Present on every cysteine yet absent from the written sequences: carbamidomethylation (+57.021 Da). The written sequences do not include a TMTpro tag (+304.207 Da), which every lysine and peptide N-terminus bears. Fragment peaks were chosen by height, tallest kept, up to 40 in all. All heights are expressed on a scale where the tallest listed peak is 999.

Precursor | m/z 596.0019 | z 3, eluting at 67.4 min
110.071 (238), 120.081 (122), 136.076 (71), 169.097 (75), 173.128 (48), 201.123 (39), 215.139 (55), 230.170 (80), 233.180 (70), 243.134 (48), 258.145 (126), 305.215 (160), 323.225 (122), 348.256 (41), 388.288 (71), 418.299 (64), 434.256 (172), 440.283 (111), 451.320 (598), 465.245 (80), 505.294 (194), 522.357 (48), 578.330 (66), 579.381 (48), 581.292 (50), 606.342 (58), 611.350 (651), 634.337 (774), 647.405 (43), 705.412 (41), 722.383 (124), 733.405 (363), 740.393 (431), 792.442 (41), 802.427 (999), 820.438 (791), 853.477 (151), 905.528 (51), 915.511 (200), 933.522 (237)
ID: EAEVSLLECK (near certain, 99%)
Modifications: only the fixed ones | Formula: C65[13C]14H134N14[15N]4O25S | Calculated mass: 1784.9839 Da | Error: -0.0 ppm | Explained intensity: 80% | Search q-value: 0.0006 | From protein: E3 ubiquitin-protein ligase NHLRC1 (Nhlrc1, Q6IMG5) | Protein positions: 15-24 | Residues whose order the peaks leave open: none
Annotation: 173.13 -> int(SL-CO), 201.12 -> int(SL), 215.14 -> int(LE-CO), 243.13 -> int(LE), 305.22 -> tag ion, 434.26 -> b1, 451.32 -> y1, 505.29 -> b2, 606.34 -> a3, 611.35 -> y2, 634.34 -> b3, 705.41 -> a4, 722.38 -> y3-H2O, 733.41 -> b4, 740.39 -> y3, 792.44 -> a5, 802.43 -> b5-H2O, 820.44 -> b5, 853.48 -> y4, 905.53 -> a6, 915.51 -> b6-H2O, 933.52 -> b6

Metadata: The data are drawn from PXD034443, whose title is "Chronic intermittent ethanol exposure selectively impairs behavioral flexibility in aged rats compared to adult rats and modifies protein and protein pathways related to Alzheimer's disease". Sampled organism(s): Rattus norvegicus. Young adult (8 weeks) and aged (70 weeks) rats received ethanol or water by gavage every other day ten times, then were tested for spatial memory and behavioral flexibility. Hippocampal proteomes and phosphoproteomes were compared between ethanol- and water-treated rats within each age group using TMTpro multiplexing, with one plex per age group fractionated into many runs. The sample: material: hippocampus; time: aged (70 weeks old at start); tmt mix: ethanol gavage and water gavage rats; fraction: 19. Proteins were subjected to digestion with trypsin. Which instrument? Q Exactive HF.